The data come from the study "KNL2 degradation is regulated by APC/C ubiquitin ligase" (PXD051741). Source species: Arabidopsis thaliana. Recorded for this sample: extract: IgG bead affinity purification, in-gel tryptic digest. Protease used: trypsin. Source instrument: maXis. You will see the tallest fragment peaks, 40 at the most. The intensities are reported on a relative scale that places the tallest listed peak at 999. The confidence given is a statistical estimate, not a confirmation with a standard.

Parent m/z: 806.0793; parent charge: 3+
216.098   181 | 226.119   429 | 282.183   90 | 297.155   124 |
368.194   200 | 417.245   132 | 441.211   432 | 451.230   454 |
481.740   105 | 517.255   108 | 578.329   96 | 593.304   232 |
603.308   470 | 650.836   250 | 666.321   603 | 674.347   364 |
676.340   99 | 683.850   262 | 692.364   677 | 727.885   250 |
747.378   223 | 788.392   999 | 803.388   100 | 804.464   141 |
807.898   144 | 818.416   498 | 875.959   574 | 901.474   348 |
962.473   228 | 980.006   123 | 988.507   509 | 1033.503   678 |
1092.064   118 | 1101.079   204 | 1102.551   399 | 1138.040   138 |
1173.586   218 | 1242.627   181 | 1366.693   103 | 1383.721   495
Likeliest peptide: SQPQPQPQAAPLANSLNAGELER
Match confidence: 99%
Mods: none
Formula: C102H166N32O36
Precursor error: +0.8 ppm
Observed mass: 2415.216 Da
Order not fixed by the main ion series: S1-Q2, P3-Q4, P5-Q6, P7-A9, P11-L12, G19-E20, L21-R23
Peak annotations:
- b(2)+, 216.098
- int. QP, 226.119
- int. APL, 282.183
- int. PQA, 297.155
- int. PQAA, 368.194
- y(3)+, 417.245
- b(4)+, 441.211
- int. QPQP, 451.230
- int. PQAAPL, 578.329
- int. PQPQAA, 593.304
- y(5)+, 603.308
- b(6)+, 666.321
- y(6)+, 674.347
- int. PQPQPQ, 676.340
- y(13)-NH3++, 683.850
- y(13)++, 692.364
- y(14)++, 727.885
- y(7)+, 788.392
- y(17)++, 875.959
- y(8)+, 901.474
- b(9)+, 962.473
- y(19)-NH3++, 980.006
- y(9)+, 988.507
- b(10)+, 1033.503
- y(21)-H2O++, 1092.064
- y(21)++, 1101.079
- y(10)+, 1102.551
- y(11)+, 1173.586
- y(13)-NH3+, 1366.693
- y(13)+, 1383.721